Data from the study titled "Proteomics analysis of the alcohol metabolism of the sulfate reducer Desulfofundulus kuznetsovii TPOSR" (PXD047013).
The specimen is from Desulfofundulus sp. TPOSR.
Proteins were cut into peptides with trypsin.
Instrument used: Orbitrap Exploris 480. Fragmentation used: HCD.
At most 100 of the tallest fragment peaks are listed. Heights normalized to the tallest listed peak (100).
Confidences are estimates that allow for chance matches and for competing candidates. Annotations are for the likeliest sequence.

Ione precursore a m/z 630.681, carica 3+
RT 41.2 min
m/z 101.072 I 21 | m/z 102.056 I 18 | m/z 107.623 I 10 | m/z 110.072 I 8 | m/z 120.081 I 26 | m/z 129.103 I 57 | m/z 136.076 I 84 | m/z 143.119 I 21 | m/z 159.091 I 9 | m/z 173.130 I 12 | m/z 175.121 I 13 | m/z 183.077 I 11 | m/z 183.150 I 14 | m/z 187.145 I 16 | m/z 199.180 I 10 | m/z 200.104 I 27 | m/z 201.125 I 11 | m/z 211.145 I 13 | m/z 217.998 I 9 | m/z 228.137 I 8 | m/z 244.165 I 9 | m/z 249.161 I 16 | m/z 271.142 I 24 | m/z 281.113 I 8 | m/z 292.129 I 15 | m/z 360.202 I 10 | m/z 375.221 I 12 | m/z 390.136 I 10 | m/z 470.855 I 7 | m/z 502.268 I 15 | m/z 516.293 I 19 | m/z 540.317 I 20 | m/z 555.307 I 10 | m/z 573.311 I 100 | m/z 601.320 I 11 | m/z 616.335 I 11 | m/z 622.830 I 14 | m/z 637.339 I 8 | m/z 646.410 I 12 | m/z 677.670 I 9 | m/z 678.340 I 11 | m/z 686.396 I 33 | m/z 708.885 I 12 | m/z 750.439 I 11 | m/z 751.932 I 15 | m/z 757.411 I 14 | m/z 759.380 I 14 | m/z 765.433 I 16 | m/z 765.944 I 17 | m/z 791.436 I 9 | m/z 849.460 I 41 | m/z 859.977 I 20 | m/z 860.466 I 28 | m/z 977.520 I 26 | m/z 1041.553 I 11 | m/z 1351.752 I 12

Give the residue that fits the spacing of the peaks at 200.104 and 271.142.
Gap: 71.038 | Match: alanine (A) | Residue mass: 71.037

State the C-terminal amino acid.
It is arginine (R).

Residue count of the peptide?
It has 18 residues.

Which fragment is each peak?
175.12 -> y1 +R; 360.20 -> y3 +NA; 516.29 -> y5 +GV; 573.31 -> y6 +G; 686.40 -> y7 +L; 849.46 -> y8 +Y; 977.52 -> y9 +Q; 200.10 -> b2 +AQ; 271.14 -> b3 +A; 540.32 -> b6 +VGL; 750.44 -> b8 +PL; 183.08 -> b2-NH3; 183.15 -> int(LP-CO); 211.15 -> int(LP); 228.14 -> int(AVG); 292.13 -> int(YQ); 502.27 -> int(PLYQ); 101.07 -> imm. Q; 136.08 -> imm. Y

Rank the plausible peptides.
AQAVGLPLYQYLGGVNAR (confident)

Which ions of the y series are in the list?
y1, y3, y5, y6, y7, y8 and y9.

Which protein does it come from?
Enolase (eno, A0A1M6C4K1, Desulfofundulus thermosubterraneus), residues 124 to 141.

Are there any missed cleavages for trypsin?
No, none.

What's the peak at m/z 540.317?
The ion observed at m/z 540.317 is b6. It represents the first 6 residues (AQAVGL), charge 1+.